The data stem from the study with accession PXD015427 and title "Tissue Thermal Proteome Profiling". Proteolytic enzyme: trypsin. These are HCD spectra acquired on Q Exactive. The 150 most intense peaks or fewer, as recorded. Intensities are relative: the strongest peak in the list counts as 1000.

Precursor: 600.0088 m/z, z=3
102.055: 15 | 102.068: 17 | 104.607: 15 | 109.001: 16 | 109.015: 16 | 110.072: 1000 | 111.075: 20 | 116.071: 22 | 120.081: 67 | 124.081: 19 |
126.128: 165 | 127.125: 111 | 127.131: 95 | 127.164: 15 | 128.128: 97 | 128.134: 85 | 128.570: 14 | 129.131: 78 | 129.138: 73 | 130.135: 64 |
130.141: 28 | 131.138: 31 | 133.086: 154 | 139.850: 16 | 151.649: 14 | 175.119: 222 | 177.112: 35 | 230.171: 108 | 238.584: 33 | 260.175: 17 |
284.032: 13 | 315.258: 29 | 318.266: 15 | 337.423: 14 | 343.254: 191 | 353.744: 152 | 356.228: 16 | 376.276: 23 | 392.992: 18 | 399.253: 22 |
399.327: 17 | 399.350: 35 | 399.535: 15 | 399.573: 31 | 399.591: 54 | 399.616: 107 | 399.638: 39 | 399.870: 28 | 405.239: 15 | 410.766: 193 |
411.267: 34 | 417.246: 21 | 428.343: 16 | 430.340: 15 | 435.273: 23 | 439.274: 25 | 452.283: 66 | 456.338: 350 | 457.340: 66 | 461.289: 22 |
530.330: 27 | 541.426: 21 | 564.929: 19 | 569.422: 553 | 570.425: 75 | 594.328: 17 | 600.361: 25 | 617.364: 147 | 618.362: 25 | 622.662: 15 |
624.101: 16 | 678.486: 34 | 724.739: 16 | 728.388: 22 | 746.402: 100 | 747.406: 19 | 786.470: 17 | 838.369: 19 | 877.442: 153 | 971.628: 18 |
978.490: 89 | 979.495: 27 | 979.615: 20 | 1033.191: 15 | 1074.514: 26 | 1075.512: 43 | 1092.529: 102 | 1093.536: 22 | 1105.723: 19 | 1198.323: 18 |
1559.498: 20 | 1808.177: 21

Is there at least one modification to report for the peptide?
Yes, the peptide carries a TMT 6/10/11-plex tag on the N-terminus.

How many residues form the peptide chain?
13 residues.

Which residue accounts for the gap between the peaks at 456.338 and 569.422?
Taking the difference yields 113.084, in agreement with leucine or isoleucine (L/I), residue mass 113.084.

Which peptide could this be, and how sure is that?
{"(+229.16)-IILHNTMESLLER": 0.99}

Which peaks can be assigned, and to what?
102.055 -> Imm-E | 110.072 -> Imm-H | 111.075 -> Imm-H isotope | 126.128 -> reporter | 127.125 -> reporter | 127.131 -> reporter | 128.128 -> reporter | 128.134 -> reporter | 129.131 -> reporter | 129.138 -> reporter | 130.135 -> reporter | 130.141 -> reporter | 131.138 -> reporter | 175.119 -> y1 | 230.171 -> intact tag | 315.258 -> a1 | 343.254 -> b1 | 353.744 -> b4 2+ | 410.766 -> b5 2+ | 411.267 -> b5 2+ isotope | 417.246 -> y3 | 428.343 -> a2 | 452.283 -> b6-H2O 2+ | 456.338 -> b2 | 457.340 -> b2 isotope | 461.289 -> b6 2+ | 530.330 -> y4 | 541.426 -> a3 | 569.422 -> b3 | 570.425 -> b3 isotope | 594.328 -> prec-NH3 3+ | 617.364 -> y5 | 618.362 -> y5 isotope | 728.388 -> y12 2+ | 746.402 -> y6 | 747.406 -> y6 isotope | 877.442 -> y7 | 978.490 -> y8 | 979.495 -> y8 isotope | 1074.514 -> y9-H2O | 1075.512 -> y9-NH3 | 1092.529 -> y9 | 1093.536 -> y9 isotope